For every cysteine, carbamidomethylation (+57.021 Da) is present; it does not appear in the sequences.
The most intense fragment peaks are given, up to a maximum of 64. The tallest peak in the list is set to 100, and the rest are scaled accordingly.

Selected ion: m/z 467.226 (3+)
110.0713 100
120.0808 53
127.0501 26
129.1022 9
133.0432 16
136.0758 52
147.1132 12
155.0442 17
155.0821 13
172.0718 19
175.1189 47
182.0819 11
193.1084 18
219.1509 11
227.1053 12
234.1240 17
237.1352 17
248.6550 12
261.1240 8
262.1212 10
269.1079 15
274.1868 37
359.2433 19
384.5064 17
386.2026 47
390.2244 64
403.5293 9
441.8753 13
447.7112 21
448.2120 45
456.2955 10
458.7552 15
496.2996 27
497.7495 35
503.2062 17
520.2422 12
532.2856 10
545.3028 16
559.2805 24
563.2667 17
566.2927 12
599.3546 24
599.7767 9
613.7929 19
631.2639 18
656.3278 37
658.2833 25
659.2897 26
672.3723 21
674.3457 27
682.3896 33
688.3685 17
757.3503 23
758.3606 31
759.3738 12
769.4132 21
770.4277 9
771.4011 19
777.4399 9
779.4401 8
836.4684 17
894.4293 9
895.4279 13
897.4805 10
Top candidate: HMAYQLCHALR
Match probability: 0.90
PTMs: only the fixed ones
Theoretical neutral mass: 1398.6649 Da
Matched intensity: 29%
Protein: Dual specificity protein kinase CLK3 (Clk3, O35492)
Order not fixed by the main ion series: H1-M2, A3-Y4, A9-L10
Matched peaks:
* 175.1189 = y1
* 359.2433 = y3
* 496.2996 = y4
* 248.6550 = y4++
* 656.3278 = y5
* 769.4132 = y6
* 897.4805 = y7
* 566.2927 = y9++
* 269.1079 = b2
* 503.2062 = b4
* 631.2639 = b5
* 110.0713 = imm. H
* 133.0432 = imm. C(cam)
* 136.0758 = imm. Y

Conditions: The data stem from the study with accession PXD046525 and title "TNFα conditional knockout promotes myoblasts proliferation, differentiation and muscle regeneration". The sample analysed here came from Mus musculus. Conditions of this sample: material: primary myoblasts; genotype: floxed control (Tnf flox); time: 2 days differentiation; extract: nuclear protein fraction. The digestion used trypsin. The mass spectrometer used was Orbitrap Exploris 480, with HCD as the fragmentation method.